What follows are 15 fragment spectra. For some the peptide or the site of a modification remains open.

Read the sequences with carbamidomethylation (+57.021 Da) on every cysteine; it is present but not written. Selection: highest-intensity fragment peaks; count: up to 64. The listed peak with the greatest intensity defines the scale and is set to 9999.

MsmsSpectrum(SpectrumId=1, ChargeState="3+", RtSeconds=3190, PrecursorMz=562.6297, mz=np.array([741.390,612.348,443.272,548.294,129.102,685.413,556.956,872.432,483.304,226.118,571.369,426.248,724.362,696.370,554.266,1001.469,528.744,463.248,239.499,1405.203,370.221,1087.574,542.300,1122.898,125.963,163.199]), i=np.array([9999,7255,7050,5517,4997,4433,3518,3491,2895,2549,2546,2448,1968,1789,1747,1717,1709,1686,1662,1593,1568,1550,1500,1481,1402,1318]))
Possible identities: unknown
Precursor neutral mass: 1684.867 Da

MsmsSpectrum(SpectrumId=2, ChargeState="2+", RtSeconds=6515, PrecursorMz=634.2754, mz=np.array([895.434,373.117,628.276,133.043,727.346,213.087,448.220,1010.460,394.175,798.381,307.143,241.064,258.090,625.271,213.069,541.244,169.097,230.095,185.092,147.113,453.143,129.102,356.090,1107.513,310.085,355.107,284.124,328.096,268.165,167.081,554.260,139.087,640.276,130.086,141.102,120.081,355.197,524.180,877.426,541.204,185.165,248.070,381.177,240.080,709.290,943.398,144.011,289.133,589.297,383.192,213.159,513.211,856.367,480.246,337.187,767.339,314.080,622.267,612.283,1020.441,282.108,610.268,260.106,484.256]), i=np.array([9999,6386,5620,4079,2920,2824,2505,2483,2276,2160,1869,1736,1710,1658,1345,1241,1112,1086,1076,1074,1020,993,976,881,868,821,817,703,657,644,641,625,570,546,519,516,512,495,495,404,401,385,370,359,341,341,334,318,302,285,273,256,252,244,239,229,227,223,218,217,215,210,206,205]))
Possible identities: unknown
Precursor neutral mass: 1266.536 Da

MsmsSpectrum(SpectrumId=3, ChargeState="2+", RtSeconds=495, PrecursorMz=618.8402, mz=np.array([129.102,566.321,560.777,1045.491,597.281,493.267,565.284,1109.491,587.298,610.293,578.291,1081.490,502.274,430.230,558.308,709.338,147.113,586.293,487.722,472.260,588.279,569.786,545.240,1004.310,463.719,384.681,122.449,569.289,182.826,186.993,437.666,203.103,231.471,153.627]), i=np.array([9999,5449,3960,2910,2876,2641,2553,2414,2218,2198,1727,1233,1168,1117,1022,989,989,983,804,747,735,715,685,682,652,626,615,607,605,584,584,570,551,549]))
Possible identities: none found
Precursor neutral mass: 1235.666 Da

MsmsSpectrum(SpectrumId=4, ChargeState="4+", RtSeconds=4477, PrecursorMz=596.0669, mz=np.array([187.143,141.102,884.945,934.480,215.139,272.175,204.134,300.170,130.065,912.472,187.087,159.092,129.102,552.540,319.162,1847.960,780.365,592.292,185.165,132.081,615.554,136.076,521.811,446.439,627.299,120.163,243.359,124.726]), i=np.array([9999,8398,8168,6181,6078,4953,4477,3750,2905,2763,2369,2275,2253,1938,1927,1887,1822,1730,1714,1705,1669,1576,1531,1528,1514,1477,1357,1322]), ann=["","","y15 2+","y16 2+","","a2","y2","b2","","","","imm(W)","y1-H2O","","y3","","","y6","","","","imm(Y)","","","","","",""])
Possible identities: {"LWTLVSEQSRLK[GG]YATATDGK": "very likely"}
Mods: a diglycine remnant of ubiquitin on K12; Formula: C105H169N29O34; Precursor error: -0.1 ppm; Share of listed intensity explained: 42%; Protein match: Large ribosomal subunit protein uL15 (LOC113508582, A0A7E5X521); Protein's organism: Trichoplusia ni; Precursor neutral mass: 2380.238 Da; Residues whose order the peaks leave open: L1-W2, T3-L4, S6-A14, T15-T17, G19-K20

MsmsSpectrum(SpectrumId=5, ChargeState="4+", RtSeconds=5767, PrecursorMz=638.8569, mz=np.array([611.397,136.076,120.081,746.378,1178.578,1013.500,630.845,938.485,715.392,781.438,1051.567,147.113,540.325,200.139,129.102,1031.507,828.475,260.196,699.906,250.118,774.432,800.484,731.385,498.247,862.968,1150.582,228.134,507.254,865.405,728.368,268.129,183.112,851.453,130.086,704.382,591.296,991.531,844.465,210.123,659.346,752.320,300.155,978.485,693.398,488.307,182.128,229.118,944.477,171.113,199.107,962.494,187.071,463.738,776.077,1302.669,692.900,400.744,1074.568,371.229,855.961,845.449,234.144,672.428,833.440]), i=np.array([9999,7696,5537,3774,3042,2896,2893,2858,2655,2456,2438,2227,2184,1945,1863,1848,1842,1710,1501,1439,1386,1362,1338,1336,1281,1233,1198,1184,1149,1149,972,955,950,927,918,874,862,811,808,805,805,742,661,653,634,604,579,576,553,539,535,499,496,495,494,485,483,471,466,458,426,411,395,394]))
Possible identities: unidentified
Precursor neutral mass: 2551.398 Da

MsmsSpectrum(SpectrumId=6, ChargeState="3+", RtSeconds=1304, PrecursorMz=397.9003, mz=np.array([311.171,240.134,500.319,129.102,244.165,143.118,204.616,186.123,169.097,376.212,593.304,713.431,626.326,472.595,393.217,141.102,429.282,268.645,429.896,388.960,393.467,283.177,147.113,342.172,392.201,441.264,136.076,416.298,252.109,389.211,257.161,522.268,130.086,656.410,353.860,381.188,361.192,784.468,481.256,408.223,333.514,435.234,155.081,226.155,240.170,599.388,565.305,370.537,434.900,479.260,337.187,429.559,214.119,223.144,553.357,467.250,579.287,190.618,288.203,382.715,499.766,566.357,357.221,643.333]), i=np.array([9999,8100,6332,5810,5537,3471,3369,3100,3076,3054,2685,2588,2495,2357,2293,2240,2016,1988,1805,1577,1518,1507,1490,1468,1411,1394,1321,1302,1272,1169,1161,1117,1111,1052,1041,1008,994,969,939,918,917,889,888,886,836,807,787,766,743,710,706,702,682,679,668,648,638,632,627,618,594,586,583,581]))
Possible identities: unidentified
Precursor neutral mass: 1190.679 Da

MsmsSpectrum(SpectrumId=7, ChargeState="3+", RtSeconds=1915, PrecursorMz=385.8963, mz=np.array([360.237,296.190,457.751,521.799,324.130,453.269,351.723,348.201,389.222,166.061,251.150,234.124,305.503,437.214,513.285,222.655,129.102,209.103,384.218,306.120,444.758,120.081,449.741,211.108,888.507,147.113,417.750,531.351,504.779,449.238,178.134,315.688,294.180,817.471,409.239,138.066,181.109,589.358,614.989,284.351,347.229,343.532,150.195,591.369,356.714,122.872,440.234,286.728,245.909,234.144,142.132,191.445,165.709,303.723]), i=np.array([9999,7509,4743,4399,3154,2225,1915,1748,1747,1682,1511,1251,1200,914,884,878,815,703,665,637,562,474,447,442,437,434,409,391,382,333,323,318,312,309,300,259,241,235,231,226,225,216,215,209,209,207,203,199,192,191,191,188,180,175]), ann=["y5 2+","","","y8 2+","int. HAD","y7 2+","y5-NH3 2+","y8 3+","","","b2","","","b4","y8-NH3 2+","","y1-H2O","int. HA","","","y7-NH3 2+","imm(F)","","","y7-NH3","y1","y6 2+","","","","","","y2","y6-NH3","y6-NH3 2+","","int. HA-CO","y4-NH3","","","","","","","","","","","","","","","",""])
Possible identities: {"IHADIRRFK": "very likely"}
Mods: none; Formula: C52H86N18O12; Precursor error: -0.2 ppm; Share of listed intensity explained: 55%; Protein match: Zinc finger protein 354A-like isoform X5 (LOC113505463, A0A7E5WT49); Protein's organism: Trichoplusia ni; Precursor neutral mass: 1154.667 Da; Residues whose order the peaks leave open: I5-R7

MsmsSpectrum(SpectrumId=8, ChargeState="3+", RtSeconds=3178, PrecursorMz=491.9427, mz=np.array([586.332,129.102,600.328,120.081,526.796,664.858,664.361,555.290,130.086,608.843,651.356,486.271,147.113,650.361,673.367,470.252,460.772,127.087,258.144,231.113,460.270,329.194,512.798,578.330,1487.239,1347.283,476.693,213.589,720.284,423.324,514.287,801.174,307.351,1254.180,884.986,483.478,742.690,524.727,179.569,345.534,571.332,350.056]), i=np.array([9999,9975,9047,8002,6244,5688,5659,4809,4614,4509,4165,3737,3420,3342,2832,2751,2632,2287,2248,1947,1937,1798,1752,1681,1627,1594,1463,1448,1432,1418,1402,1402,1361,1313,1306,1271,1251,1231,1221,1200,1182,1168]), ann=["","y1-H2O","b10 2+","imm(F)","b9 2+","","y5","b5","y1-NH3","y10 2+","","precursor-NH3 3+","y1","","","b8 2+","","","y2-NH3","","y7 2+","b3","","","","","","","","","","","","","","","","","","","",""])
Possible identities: {"TRAPEVRELFQK": "very likely"}
Mods: none; Formula: C65H108N20O19; Precursor error: -2.5 ppm; Share of listed intensity explained: 53%; Protein match: RNA-binding protein lark isoform X1 (LOC113503671, A0A7E5WLF9); Protein's organism: Trichoplusia ni; Precursor neutral mass: 1472.806 Da; Residues whose order the peaks leave open: T1-R2, P4-E5, V6-R7

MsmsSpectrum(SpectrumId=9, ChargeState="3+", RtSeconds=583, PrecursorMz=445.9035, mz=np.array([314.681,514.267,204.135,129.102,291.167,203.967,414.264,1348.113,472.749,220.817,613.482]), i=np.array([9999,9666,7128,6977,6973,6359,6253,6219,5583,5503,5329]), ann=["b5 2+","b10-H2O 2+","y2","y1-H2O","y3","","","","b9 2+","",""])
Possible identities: {"VRRTDSSAATSGK": "very likely"}
Mods: none; Formula: C52H94N20O21; Precursor error: -1.2 ppm; Share of listed intensity explained: 61%; Protein match: Yemanuclein (LOC113503110, A0A7E5WJ56); Protein's organism: Trichoplusia ni; Precursor neutral mass: 1334.689 Da; Residues whose order the peaks leave open: V1-D5, S6-A9, G12-K13

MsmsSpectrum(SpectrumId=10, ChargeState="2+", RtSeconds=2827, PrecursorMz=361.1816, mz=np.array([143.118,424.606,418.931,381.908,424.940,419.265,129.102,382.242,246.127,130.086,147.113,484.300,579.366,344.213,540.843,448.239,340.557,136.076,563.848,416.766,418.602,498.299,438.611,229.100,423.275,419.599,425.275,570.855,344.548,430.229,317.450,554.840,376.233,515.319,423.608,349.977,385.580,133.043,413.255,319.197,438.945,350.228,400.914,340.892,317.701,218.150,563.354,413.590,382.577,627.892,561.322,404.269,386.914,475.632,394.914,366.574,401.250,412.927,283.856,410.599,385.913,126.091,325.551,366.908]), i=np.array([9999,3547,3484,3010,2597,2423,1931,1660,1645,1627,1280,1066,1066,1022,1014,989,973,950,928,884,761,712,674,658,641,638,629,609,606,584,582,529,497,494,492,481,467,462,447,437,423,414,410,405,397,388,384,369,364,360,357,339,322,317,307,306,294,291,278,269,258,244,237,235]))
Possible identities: not identified
Precursor neutral mass: 720.349 Da

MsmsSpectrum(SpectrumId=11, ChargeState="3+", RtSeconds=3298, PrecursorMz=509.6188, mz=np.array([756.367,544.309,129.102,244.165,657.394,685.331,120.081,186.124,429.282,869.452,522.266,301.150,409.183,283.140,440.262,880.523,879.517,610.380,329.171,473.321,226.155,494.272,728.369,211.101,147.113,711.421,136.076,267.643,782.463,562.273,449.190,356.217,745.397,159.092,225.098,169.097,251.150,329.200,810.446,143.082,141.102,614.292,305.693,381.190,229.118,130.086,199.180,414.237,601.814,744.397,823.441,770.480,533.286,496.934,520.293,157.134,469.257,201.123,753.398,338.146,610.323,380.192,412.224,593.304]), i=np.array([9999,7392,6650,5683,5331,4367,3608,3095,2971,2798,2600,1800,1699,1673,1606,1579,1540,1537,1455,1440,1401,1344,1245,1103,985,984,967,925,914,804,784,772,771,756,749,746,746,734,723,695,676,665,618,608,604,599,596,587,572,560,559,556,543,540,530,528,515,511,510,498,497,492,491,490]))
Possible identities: no confident match
Precursor neutral mass: 1525.835 Da

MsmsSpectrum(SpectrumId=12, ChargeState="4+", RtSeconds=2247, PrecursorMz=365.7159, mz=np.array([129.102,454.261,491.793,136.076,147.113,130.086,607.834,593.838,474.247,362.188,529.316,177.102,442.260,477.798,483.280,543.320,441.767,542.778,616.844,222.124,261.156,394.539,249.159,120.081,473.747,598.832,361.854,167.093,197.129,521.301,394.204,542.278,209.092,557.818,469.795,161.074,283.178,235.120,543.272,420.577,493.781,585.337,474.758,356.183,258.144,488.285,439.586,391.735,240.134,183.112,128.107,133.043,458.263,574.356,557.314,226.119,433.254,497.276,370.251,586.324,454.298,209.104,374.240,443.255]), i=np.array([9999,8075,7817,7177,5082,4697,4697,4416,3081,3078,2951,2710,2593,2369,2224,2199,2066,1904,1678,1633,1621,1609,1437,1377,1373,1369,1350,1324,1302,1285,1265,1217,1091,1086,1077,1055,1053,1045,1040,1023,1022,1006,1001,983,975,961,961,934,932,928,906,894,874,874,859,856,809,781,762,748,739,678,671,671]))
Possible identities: no reliable match
Precursor neutral mass: 1458.834 Da

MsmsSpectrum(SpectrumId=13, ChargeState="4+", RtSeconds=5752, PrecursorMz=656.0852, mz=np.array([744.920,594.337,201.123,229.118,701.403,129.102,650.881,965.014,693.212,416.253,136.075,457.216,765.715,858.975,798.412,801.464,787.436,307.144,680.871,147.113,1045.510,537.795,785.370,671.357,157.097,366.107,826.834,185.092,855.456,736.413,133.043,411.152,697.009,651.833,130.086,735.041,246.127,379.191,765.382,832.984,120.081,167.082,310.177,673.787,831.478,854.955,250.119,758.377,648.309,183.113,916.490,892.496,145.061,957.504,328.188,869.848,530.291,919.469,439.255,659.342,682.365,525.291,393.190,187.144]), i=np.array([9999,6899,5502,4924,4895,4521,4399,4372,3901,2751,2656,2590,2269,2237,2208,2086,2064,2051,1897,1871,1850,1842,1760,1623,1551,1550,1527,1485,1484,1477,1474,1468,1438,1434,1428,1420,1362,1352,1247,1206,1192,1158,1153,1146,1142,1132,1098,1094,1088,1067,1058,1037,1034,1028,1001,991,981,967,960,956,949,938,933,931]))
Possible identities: not identified
Precursor neutral mass: 2620.312 Da

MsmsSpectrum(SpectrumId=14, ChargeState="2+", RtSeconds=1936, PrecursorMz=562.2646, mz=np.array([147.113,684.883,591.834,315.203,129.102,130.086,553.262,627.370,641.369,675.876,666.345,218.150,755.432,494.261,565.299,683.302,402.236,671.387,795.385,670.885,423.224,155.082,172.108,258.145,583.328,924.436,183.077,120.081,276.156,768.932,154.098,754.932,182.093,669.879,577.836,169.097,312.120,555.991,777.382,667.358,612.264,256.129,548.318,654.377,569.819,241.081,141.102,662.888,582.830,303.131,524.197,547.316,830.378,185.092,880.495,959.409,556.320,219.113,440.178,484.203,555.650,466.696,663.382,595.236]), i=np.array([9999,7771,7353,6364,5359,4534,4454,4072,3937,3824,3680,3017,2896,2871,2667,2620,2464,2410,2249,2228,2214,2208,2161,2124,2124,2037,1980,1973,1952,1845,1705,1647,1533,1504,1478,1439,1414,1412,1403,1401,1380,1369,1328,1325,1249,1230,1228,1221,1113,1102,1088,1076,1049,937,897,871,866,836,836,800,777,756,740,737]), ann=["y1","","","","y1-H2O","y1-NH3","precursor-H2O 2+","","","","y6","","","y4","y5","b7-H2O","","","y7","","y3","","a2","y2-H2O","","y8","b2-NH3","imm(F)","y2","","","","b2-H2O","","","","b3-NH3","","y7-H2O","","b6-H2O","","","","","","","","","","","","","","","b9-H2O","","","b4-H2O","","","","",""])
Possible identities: {"QAEETAAFEK": "near certain"}
Mods: none; Formula: C48H74N12O19; Precursor error: -4.2 ppm; Share of listed intensity explained: 42%; Protein match: CREB-regulated transcription coactivator 2-like isoform X1 (LOC113495410, A0A7E5VNM7); Protein's organism: Trichoplusia ni; Precursor neutral mass: 1122.515 Da; Residues whose order the peaks leave open: Q1-A2

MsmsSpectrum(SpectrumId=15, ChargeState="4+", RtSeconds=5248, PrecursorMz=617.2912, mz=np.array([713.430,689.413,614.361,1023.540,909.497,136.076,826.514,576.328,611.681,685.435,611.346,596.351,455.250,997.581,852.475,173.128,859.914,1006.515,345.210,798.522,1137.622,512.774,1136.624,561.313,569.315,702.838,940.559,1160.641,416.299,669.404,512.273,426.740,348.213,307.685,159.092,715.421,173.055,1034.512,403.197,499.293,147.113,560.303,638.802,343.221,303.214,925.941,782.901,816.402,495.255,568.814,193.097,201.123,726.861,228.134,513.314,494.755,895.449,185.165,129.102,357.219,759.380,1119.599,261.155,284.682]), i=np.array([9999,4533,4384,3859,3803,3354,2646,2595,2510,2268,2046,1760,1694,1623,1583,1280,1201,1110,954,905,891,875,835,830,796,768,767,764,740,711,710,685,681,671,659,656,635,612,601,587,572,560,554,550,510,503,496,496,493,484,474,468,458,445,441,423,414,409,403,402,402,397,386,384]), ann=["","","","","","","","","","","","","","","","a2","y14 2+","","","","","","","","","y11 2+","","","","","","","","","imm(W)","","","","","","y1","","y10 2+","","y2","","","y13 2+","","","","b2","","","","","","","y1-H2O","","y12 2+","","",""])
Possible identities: {"SLTEWMSNIQMDRLNDNDRK": "very likely"}
Mods: none; Formula: C101H164N32O36S2; Precursor error: -2.9 ppm; Share of listed intensity explained: 9%; Precursor neutral mass: 2465.136 Da; Residues whose order the peaks leave open: S1-L2, T3-M6, M11-D18

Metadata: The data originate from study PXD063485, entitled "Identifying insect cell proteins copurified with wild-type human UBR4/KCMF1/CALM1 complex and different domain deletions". The biological source of the sample is Trichoplusia ni. Conditions of this sample: strain: High Five cells; material: purified recombinant human UBR4/KCMF1/CALM1 complex with copurified insect proteins; extract: HisTrap affinity and size-exclusion purification. The protease used was trypsin. Instrument = Orbitrap Exploris 480; fragmentation = HCD.